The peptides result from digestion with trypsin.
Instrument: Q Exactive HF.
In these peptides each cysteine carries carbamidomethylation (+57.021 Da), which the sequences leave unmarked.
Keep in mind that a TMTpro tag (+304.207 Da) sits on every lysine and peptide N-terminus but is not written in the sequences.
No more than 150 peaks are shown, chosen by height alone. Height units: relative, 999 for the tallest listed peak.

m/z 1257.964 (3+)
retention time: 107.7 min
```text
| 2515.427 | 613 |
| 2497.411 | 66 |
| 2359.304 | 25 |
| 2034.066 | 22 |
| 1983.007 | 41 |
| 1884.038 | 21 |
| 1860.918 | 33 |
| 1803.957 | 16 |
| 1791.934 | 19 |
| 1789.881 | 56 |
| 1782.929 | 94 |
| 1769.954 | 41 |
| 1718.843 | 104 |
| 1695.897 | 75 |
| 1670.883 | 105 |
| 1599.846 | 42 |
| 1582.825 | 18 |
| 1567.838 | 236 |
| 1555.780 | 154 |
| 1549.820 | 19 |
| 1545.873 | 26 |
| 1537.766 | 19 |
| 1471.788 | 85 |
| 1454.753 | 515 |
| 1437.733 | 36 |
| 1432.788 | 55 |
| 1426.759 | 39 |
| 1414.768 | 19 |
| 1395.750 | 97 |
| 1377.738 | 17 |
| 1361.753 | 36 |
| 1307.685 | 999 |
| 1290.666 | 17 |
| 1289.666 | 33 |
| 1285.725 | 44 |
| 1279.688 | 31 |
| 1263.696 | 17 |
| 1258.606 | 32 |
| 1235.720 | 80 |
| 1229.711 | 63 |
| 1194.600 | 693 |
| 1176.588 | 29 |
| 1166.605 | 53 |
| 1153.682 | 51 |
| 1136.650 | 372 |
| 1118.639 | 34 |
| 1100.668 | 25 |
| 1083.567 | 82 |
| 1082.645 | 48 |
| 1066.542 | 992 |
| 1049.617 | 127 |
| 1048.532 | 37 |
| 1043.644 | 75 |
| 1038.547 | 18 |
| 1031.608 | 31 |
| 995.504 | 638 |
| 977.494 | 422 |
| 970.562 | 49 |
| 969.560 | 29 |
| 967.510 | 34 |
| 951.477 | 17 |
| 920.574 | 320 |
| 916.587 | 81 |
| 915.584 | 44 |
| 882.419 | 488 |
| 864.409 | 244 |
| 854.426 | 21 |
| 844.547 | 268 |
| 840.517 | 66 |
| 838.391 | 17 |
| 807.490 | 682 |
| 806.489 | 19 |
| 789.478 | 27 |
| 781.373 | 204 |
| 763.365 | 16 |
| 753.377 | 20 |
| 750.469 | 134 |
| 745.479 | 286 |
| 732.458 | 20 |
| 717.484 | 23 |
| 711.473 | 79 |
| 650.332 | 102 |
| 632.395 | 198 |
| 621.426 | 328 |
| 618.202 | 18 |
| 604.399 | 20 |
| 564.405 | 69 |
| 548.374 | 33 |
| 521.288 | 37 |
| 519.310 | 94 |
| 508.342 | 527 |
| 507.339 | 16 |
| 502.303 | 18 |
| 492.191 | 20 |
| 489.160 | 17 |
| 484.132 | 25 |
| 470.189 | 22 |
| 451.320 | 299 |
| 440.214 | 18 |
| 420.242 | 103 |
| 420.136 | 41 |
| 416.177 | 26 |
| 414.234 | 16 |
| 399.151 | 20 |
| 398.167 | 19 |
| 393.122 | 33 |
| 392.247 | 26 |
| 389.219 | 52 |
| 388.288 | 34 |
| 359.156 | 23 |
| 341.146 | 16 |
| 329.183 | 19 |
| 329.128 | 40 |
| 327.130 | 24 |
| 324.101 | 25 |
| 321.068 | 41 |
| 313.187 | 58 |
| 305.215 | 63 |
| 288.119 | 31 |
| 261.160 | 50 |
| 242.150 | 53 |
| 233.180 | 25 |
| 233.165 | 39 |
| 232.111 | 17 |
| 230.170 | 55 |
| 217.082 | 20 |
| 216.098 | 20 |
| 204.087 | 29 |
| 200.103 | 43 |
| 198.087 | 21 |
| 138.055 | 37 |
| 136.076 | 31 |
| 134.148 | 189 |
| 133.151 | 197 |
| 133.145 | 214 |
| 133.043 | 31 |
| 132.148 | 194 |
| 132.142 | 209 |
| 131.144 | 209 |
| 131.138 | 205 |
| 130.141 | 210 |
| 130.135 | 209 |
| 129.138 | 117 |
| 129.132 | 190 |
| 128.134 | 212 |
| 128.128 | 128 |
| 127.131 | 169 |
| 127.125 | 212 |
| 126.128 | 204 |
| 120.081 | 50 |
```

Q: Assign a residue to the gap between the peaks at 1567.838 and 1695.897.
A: The gap comes to 128.059. The residue that fits is glutamine (Q), residue mass 128.059.

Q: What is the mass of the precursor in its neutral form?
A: It comes to 3770.870 Da, via (m/z − 1.00728) × 3.

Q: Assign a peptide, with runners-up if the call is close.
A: SEEMTLAQLFLQSEAAYCCVSELGELGK
Confidence: almost certain
Runners-up: none found

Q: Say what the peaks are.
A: 120.081 Imm-F, 126.128 reporter, 127.125 reporter, 127.131 reporter, 128.128 reporter, 128.134 reporter, 129.132 reporter, 129.138 reporter, 130.135 reporter, 130.141 reporter, 131.138 reporter, 131.144 reporter, 132.142 reporter, 132.148 reporter, 133.043 Imm-C(cam), 133.145 reporter, 133.151 reporter, 134.148 reporter, 136.076 Imm-Y, 198.087 QS-H2O internal, 200.103 AQ internal, 216.098 QS internal, 217.082 SE internal, 233.165 LF-CO internal, 242.150 QL internal, 261.160 LF internal, 288.119 SEA internal, 305.215 cleaved tag, 313.187 LAQ internal, 321.068 CC internal, 324.101 YC internal, 329.183 LQS internal, 359.156 SEAA internal, 389.219 QLF internal, 392.247 b1, 414.234 TLAQ internal, 416.177 QSEA internal, 420.136 CCV internal, 451.320 y1, 484.132 YCC internal, 502.303 QLFL internal, 508.342 y2, 521.288 b2, 604.399 y3-NH3, 621.426 y3, 650.332 b3, 732.458 y4-H2O, 750.469 y4, 753.377 a4, 763.365 b4-H2O, 781.373 b4, 789.478 y5-H2O, 807.490 y5, 854.426 a5, 864.409 b5-H2O, 882.419 b5, 920.574 y6, 967.510 a6, 977.494 b6-H2O, 995.504 b6, 1031.608 y7-H2O, 1038.547 a7, 1048.532 b7-H2O, 1049.617 y7, 1066.542 b7, 1118.639 y8-H2O, 1136.650 y8, 1166.605 a8, 1176.588 b8-H2O, 1194.600 b8, 1235.720 y9, 1279.688 a9, 1307.685 b9, 1377.738 y10-H2O, 1395.750 y10, 1426.759 a10, 1437.733 b10-NH3, 1454.753 b10, 1537.766 y11-H2O, 1549.820 b11-H2O, 1555.780 y11, 1567.838 b11, 1695.897 b12, 1718.843 y12, 1782.929 b13, 1789.881 y13, 1860.918 y14, 1983.007 b15